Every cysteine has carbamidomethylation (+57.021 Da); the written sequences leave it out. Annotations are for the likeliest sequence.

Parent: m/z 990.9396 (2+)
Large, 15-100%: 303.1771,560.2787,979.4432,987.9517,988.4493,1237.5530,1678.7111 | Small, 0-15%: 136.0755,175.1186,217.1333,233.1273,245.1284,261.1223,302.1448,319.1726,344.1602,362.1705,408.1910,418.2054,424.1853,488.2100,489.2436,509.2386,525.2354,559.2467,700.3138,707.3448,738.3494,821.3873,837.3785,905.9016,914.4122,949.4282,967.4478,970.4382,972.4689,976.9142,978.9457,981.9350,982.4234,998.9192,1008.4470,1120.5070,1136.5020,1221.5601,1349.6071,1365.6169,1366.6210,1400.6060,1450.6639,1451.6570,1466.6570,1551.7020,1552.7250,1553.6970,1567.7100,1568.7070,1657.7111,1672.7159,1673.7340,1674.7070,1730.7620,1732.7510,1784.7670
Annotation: no assignments
Putative peptide: not identified
Measured neutral mass: 1979.865 Da

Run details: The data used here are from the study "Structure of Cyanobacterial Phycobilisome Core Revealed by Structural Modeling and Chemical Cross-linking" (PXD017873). The specimen is from Synechocystis sp. PCC 6803 substr. GT-S. The study aims to model the structure of the cyanobacterial phycobilisome core and its coupling to the photosystems. Isolated phycobilisome core preparations were cross-linked with an isotope-coded cross-linker, and the cross-links were identified by mass spectrometry. The cross-link restraints were combined with homology modeling. Digestion of the proteins employed trypsin. MS instrument: Q Exactive HF.